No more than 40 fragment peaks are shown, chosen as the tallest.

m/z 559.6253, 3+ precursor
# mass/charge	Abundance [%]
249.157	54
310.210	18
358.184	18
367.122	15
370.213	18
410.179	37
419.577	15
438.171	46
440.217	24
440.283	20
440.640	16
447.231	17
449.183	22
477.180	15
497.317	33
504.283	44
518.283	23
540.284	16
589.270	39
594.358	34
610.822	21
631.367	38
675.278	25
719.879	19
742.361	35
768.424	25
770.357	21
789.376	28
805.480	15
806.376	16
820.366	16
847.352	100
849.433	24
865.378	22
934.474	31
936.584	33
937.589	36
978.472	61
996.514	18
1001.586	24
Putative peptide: YLYLQNNHIEEIK [0.90]
Monoisotopic mass: 1675.8570 Da; Precursor mass error: -1.7 ppm; Explained intensity: 18%; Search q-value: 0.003
Assignments: a2 249.157, b3 440.217, y4 518.283, y10-NH3^2 610.822, y5 631.367, y6 768.424, y8 996.514

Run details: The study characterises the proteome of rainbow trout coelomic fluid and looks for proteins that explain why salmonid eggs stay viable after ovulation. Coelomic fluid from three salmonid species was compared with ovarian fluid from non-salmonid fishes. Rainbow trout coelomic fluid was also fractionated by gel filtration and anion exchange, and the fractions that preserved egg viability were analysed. enzyme=trypsin. Acquired on timsTOF Pro.